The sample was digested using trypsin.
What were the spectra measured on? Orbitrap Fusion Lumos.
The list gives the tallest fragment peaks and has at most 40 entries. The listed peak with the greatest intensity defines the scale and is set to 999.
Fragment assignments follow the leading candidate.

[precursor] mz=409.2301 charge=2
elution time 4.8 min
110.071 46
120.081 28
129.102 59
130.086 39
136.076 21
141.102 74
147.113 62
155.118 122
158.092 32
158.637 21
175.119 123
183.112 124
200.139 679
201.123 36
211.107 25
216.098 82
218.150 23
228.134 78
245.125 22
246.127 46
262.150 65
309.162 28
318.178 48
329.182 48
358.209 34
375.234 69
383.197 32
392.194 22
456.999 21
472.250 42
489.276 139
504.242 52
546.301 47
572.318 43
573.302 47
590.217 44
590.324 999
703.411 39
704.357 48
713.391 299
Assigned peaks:
* 175.119 = y1 +R
* 262.150 = y2 +S
* 375.234 = y3 +L
* 489.276 = y4 +N
* 590.324 = y5 +T
* 703.411 = y6 +I
* 228.134 = b2 +NI
* 329.182 = b3 +T
* 158.092 = y1-NH3
* 245.125 = y2-NH3
* 358.209 = y3-NH3
* 472.250 = y4-NH3
* 572.318 = y5-H2O
* 573.302 = y5-NH3
* 211.107 = b2-NH3
* 200.139 = a2
* 183.112 = int(LS-H2O)
* 201.123 = int(LS)
* 216.098 = int(TN)
ID: NITNLSR (0.99)
Formula: C33H60N12O12
Monoisotopic mass: 816.4454 Da
Error: +0.3 ppm
Matched intensity: 70%
Bond coverage: 6 of 6
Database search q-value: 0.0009
Precursor neutral mass: 816.446 Da